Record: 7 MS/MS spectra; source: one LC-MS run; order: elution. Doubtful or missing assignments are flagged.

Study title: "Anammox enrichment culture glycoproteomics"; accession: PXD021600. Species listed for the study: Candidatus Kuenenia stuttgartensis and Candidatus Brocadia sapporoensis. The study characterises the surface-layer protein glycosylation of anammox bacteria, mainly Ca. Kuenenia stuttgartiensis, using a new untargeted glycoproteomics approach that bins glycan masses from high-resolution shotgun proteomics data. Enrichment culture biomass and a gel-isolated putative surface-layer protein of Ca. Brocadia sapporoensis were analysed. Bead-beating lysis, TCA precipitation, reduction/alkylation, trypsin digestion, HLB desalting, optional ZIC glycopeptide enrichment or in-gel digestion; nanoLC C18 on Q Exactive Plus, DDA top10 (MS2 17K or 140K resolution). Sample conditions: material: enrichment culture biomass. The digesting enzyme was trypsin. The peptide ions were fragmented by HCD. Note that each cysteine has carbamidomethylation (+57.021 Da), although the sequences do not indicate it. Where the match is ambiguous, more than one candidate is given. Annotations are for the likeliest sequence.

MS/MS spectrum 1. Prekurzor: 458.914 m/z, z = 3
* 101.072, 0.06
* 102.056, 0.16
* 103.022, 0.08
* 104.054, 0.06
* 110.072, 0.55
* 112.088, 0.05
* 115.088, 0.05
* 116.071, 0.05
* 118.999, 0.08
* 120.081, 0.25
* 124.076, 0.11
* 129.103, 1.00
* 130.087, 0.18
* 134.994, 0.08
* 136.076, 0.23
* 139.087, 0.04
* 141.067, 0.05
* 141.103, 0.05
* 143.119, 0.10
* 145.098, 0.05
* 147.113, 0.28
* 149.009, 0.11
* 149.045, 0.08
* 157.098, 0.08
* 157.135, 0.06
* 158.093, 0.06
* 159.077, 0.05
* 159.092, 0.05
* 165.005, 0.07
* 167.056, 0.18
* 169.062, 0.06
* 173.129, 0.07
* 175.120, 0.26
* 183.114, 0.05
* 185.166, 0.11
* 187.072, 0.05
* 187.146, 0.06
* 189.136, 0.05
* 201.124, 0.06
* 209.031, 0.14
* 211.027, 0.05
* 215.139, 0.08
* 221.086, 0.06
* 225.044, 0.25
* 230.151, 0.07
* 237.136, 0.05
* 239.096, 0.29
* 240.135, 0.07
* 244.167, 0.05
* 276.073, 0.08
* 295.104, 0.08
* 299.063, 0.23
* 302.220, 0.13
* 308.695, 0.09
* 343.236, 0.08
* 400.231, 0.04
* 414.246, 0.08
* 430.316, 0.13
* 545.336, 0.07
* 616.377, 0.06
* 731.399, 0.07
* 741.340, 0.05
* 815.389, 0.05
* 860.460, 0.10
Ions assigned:
y1 +R: 175.120
y3 +K(me)I: 430.316
y4 +D: 545.336
y5 +A: 616.377
y5++: 308.695
y6 +D: 731.399
y7 +E: 860.460
b2 +EG: 187.072
y1-NH3: 158.093
b2-H2O: 169.062
b7-H2O: 741.340
a1: 102.056
a2: 159.077
imm R-NH3: 112.088
Match: EGVTKEDADK(me)IR [20%]; else EGVTKEDADKIR(me) [15%]
The fragments leave the site open.
Measured neutral mass: 1373.720 Da

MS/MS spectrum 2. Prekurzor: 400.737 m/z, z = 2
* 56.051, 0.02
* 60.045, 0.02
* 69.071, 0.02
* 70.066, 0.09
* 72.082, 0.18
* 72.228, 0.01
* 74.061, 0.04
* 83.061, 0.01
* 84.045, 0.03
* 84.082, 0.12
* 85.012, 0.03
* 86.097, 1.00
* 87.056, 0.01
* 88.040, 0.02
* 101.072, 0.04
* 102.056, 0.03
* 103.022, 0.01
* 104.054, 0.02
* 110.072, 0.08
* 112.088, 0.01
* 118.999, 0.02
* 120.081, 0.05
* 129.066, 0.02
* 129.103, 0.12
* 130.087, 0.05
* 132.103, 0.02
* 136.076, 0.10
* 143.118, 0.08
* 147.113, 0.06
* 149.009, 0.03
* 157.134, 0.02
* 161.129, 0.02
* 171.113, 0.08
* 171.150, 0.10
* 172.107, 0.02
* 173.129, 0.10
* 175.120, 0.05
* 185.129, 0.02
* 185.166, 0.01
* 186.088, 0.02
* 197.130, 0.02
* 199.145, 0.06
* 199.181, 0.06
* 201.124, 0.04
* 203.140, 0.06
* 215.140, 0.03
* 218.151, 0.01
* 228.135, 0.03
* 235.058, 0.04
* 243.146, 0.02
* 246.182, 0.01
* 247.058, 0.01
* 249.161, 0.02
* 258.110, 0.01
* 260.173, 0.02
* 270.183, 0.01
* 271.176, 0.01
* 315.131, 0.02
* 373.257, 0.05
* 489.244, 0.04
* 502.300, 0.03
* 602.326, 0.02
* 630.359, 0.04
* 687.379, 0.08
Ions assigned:
y2 +AR(me): 260.173
y3 +I: 373.257
y4 +E: 502.300
y6 +GA: 630.359
y7 +G: 687.379
b2 +LG: 171.113
b3 +G: 228.135
y1-NH3: 172.107
y2-NH3: 243.146
a2: 143.118
int(GA-CO): 101.072
int(GA): 129.066
int(IA-CO): 157.134
int(IA): 185.129
int(GGA): 186.088
int(GAE): 258.110
int(GGAE): 315.131
imm E-H2O: 84.045
imm L/I: 86.097
imm E: 102.056
Match: LGGAEIAR(me) [60%]
Measured neutral mass: 799.459 Da

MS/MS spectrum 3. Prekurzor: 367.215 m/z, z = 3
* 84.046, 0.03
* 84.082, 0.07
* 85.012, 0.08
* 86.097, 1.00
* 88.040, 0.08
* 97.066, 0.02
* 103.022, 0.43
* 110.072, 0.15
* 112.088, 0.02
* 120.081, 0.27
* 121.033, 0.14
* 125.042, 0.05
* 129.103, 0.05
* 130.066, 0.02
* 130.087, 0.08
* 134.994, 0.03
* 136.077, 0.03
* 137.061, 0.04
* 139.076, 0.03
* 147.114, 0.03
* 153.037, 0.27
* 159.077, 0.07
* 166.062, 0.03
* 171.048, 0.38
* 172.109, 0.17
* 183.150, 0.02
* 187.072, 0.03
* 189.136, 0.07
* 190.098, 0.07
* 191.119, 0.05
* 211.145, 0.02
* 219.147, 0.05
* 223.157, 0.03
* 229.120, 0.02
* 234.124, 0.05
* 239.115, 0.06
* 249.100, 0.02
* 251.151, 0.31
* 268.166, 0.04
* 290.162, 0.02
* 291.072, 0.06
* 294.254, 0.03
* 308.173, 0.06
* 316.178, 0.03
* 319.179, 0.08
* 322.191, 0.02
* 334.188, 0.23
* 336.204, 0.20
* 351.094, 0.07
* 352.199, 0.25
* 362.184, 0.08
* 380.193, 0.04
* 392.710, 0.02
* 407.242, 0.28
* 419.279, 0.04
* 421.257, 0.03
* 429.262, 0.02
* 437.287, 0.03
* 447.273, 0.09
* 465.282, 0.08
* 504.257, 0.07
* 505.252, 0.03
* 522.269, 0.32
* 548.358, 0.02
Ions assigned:
y1 +R(me): 189.136
y2 +F: 336.204
y3 +A: 407.242
y4 +D: 522.269
b2 +LH: 251.151
b3 +T: 352.199
b4 +L: 465.282
y1-NH3: 172.109
y2-NH3: 319.179
y4-H2O: 504.257
b3-H2O: 334.188
b4-H2O: 447.273
a2: 223.157
a4: 437.287
int(DA-CO): 159.077
int(DA): 187.072
int(ID): 229.120
int(HT): 239.115
imm L/I: 86.097
imm D: 88.040
imm H: 110.072
imm F: 120.081
Match: LHTLIDAFR(me) [90%]
Mods: methylation on R9 | Measured neutral mass: 1098.623 Da

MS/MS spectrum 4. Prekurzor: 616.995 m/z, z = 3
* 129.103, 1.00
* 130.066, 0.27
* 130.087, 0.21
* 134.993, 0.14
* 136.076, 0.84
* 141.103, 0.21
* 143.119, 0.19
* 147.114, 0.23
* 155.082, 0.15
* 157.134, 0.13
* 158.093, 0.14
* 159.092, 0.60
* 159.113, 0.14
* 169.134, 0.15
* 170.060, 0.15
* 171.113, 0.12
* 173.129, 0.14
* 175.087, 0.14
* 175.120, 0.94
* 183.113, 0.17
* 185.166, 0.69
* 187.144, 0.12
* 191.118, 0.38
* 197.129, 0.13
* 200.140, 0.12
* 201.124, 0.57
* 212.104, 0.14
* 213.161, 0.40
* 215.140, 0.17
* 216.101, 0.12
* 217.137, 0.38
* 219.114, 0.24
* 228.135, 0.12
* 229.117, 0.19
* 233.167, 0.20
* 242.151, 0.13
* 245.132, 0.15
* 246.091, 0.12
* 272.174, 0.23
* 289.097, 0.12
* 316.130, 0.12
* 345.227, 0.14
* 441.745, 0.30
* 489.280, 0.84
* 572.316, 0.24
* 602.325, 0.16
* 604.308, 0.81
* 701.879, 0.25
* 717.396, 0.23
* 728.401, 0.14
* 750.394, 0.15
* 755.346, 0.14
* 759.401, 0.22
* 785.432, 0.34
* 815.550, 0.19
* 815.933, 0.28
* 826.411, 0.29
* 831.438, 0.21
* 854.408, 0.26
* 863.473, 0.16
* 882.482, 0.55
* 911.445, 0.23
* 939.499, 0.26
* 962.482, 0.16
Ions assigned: none
Match: not identified
Measured neutral mass: 1847.963 Da

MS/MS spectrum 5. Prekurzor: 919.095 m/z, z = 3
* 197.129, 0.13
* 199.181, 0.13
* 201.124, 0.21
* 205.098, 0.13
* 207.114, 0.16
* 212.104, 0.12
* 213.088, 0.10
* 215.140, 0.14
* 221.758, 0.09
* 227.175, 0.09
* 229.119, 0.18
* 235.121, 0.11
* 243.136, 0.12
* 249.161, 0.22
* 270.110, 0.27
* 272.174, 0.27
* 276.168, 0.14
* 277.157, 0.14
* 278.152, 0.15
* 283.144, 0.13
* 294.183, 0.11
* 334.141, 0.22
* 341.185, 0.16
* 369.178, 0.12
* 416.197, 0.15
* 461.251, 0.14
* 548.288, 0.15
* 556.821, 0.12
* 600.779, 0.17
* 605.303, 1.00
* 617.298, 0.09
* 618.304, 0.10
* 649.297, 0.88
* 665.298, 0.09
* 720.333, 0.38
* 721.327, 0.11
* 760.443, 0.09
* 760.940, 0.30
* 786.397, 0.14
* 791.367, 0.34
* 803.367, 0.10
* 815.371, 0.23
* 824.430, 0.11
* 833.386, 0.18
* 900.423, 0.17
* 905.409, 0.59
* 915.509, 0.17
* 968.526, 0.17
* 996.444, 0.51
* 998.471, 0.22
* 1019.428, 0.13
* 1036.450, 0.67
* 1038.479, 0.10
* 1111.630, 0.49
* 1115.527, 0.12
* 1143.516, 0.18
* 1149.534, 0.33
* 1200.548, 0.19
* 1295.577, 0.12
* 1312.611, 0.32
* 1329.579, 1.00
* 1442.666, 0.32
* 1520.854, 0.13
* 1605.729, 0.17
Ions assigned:
y2 +TR: 276.168
y4 +GQ: 461.251
y5 +S: 548.288
y6 +G: 605.303
y7 +D: 720.333
y8 +A: 791.367
y9 +N: 905.409
y10 +M: 1036.450
y11 +I: 1149.534
y12 +Y: 1312.611
b5: 649.297
b7 +PS: 833.386
b8 +Y: 996.444
b9 +F: 1143.516
b10 +G: 1200.548
b10++: 600.779
b11 +E: 1329.579
b11++: 665.298
b12 +I: 1442.666
b13 +Y: 1605.729
b13++: 803.367
y10-NH3: 1019.428
y12-NH3: 1295.577
b3-NH3: 416.197
b7-H2O: 815.371
a9: 1115.527
int(FG): 205.098
int(DP): 213.088
int(EI-CO): 215.140
int(EI): 243.136
int(IY-CO): 249.161
int(IY): 277.157
int(FGE): 334.141
Match: RFETDPSYFGEIYIMNADGSGQTR at M+1 [99%]
Mods: none | Measured neutral mass: 2754.263 Da (M+1 peak)

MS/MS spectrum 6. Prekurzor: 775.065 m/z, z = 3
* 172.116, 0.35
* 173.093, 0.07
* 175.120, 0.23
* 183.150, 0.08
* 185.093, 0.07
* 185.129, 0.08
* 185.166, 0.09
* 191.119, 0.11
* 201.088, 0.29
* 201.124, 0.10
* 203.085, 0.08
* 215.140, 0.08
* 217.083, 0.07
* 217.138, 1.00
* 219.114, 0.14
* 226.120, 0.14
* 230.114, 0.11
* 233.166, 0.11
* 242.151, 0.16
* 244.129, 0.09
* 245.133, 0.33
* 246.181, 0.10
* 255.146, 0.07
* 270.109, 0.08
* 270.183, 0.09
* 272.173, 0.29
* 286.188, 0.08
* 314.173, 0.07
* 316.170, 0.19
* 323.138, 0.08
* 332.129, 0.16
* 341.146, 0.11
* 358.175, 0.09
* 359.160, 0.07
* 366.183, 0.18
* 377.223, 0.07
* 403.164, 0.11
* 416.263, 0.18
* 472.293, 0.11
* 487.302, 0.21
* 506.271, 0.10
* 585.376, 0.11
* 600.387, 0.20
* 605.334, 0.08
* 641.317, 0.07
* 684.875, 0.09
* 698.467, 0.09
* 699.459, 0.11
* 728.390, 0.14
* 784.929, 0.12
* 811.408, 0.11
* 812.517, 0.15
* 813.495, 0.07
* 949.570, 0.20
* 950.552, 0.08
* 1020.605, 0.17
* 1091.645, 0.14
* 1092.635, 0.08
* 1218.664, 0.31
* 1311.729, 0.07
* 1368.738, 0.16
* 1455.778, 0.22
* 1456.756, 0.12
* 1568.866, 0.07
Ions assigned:
y2 +VK: 246.181
y3 +M: 377.223
y4 +E: 506.271
y5 +V: 605.334
y11: 1218.664
b2 +ML: 245.133
b3 +A: 316.170
a2: 217.138
int(LAE): 314.173
int(AEM): 332.129
int(NDK): 358.175
int(AEMA): 403.164
Match: MLAEMAVNDKPAFANLVEMVK at M+2 [80%]; else MLAEMAVN(deam)DKPAFANLVEMVK at M+1 [10%]
A deamidated peptide is hard to tell from a heavier isotope of the unmodified one.
Organism: Kuenenia stuttgartiensis | Measured neutral mass: 2322.173 Da (M+2 peak)

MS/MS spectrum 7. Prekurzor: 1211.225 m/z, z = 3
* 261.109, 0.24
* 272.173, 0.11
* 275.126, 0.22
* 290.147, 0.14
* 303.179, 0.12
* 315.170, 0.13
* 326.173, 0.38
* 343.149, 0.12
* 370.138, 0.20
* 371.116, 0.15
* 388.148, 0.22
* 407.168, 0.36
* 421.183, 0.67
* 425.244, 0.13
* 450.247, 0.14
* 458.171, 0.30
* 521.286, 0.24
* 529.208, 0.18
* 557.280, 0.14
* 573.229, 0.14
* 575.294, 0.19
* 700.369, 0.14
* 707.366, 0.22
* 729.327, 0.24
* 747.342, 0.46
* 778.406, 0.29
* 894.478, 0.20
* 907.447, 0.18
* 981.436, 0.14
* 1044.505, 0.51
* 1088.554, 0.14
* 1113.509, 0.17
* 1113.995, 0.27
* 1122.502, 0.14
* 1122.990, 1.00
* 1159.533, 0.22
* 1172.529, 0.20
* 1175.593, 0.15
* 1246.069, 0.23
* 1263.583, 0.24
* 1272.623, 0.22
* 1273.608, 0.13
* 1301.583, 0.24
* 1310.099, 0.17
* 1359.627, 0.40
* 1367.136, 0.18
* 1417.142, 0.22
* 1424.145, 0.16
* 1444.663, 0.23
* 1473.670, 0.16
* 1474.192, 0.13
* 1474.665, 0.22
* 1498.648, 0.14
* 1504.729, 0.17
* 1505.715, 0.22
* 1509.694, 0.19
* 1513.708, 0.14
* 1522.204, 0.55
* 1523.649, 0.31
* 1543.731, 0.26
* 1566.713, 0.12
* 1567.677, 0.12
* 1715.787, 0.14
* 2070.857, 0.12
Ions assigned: none
Match: no peptide assigned
Measured neutral mass: 3630.653 Da